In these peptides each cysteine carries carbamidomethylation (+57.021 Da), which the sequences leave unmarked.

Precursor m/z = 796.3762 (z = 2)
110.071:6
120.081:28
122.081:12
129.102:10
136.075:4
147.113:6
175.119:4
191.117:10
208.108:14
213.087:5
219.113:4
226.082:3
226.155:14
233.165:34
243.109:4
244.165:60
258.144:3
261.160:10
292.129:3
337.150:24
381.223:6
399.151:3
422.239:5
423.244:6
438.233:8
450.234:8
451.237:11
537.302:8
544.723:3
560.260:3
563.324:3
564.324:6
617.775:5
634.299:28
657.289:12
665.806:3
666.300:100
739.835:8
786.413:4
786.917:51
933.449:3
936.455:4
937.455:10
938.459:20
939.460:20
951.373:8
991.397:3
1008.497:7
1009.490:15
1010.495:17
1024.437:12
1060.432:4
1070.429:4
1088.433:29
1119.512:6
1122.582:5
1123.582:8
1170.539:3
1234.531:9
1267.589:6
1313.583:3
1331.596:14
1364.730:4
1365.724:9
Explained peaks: y1 147.113, y2 244.165, y3 381.223, y6 786.413, y7 933.449, y9 1119.512, y9++ 560.260, y10 1234.531, y10++ 617.775, y11 1331.596, y11++ 666.300, y12++ 739.835, b2 261.160, y1-H2O 129.102, y2-H2O 226.155, y10-CH4SO 1170.539, y11-CH4SO 1267.589, y11-H2O 1313.583, y11-CH4SO++ 634.299, y11-H2O++ 657.289, a2 233.165, int PN[Deamidated] 213.087, int PN[Deamidated]GE 399.151, imm(H) 110.071, imm(F) 120.081, imm(Y) 136.075
Candidate peptides:
1) IFPN[Deamidated]GEM[Oxidation]EYLHPK, probability 0.99
PTMs: deamidation on N4 and oxidation on M7; Formula: C73H106N16O22S; Theoretical neutral mass: 1590.7388 Da; Mass error: -0.6 ppm; Matched intensity: 51%; Cleavages seen: 9 of 12; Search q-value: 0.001

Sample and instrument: The biological material was derived from Phormidium sp. OSCR. Cell pellets lysed in SDT buffer with bead beating and heating; FASP tryptic digestion; nanoLC on 50 cm PepMap C18 column, 260 min gradient, Q Exactive Plus Orbitrap; 13C/12C of peptides by Calis-p. Conditions of this sample: material: cell pellet; treatment: 13C-bicarbonate (2% 13C); setting: stirred photobioreactor, 16:8 h light:dark. Digestion enzyme: trypsin. Ions fragmented via HCD.